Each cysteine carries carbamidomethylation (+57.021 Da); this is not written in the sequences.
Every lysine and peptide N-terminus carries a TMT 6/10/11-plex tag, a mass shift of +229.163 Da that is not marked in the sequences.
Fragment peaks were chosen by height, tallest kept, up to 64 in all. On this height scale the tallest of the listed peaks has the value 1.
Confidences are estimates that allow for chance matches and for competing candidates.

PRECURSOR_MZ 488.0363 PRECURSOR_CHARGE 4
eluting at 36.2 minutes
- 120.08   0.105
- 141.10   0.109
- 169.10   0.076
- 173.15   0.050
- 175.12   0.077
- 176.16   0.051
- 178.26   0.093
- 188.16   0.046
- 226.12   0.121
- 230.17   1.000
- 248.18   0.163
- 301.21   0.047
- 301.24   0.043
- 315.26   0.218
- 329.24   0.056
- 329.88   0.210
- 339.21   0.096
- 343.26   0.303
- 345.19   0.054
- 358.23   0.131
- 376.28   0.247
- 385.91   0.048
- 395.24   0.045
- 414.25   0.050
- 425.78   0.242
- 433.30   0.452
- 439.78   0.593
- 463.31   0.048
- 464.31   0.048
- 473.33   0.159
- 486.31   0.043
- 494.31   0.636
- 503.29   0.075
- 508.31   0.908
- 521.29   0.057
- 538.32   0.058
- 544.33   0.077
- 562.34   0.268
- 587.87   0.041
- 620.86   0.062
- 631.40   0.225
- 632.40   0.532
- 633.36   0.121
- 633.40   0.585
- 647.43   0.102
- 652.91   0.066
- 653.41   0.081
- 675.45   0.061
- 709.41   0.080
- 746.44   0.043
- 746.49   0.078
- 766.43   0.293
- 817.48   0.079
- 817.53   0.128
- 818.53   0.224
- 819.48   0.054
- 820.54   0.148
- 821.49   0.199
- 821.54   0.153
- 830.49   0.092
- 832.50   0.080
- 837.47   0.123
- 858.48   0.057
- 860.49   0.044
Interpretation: QYKHPAGFEGK [0.99]
PTMs: only the fixed ones
Monoisotopic mass: 1948.1139 Da
Intensity explained: 44%
Bonds covered: 10 of 10
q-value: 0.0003
Protein's organism: Cricetulus griseus
Observed mass: 1948.116 Da
Order not shown by the fragments: none
Peak identities:
230.17: intact tag
508.31: b(4)^2
439.78: b(3)^2
433.30: y(2)
766.43: y(5)
562.34: y(3)
376.28: y(1)
358.23: b(1)
837.47: y(6)
226.12: int PAG
120.08: immonium F
339.21: b(4)^3
709.41: y(4)
544.33: y(3)-H2O
503.29: b(2)-H2O
620.86: b(7)^2
521.29: b(2)
414.25: b(7)^3
395.24: b(6)^3

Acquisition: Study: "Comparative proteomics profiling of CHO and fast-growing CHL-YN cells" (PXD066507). The sample comes from Cricetulus griseus. Sample conditions: tmt channels: CHO-K1-IgG cells, CHL-YN-IgG cells, lung tissue (triplicates); fraction: 24. Digestion enzyme: trypsin. Instrument: Orbitrap Fusion Lumos (fragmentation by HCD).